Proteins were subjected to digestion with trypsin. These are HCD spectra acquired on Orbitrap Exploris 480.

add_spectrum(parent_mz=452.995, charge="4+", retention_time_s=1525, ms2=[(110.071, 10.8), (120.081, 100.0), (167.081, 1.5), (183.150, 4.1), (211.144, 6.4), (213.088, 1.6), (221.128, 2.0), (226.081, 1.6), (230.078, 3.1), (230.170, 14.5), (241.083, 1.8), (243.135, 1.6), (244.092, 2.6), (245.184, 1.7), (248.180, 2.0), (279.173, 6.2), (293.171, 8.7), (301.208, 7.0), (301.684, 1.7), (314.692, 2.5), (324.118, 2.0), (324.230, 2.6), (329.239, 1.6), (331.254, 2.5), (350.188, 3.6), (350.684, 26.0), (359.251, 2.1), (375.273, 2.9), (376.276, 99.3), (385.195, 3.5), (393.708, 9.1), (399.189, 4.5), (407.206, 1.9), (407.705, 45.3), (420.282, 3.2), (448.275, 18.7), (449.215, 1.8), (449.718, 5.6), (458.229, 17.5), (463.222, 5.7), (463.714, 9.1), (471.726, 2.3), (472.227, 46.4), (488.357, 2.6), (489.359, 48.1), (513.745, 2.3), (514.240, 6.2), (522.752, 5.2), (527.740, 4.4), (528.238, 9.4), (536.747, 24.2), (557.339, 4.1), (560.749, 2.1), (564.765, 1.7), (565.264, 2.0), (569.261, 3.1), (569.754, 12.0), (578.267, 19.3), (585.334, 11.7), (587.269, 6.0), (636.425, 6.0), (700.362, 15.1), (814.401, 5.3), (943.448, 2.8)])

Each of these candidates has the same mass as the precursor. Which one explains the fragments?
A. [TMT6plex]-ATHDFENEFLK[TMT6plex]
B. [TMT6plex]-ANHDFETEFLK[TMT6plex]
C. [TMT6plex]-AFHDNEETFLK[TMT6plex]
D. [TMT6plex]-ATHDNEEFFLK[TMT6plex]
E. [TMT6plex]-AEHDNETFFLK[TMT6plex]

Candidate C, [TMT6plex]-AFHDNEETFLK[TMT6plex]. Count the b and y ions that match: 7 for A, 11 for B, 16 for C, 8 for D and 8 for E.

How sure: secure
Peaks accounted for: 376.28 -> y1 +K[TMT6plex], 489.36 -> y2 +L, 245.18 -> y2²⁺, 636.43 -> y3 +F, 301.21 -> b1 +[TMT6plex]-A, 448.28 -> b2 +F, 585.33 -> b3 +H, 293.17 -> b3²⁺, 700.36 -> b4 +D, 350.68 -> b4²⁺, 814.40 -> b5 +N, 407.71 -> b5²⁺, 943.45 -> b6 +E, 472.23 -> b6²⁺, 536.75 -> b7²⁺ +E, 587.27 -> b8²⁺ +T, 359.25 -> y1-NH3, 399.19 -> b5-NH3²⁺, 463.22 -> b6-H2O²⁺, 463.71 -> b6-NH3²⁺, 527.74 -> b7-H2O²⁺, 528.24 -> b7-NH3²⁺, 578.27 -> b8-H2O²⁺, 420.28 -> a2, 557.34 -> a3, 226.08 -> internal NE-H2O, 230.08 -> internal DN, 244.09 -> internal NE, 110.07 -> imm(H), 120.08 -> imm(F), 230.17 -> cleaved tag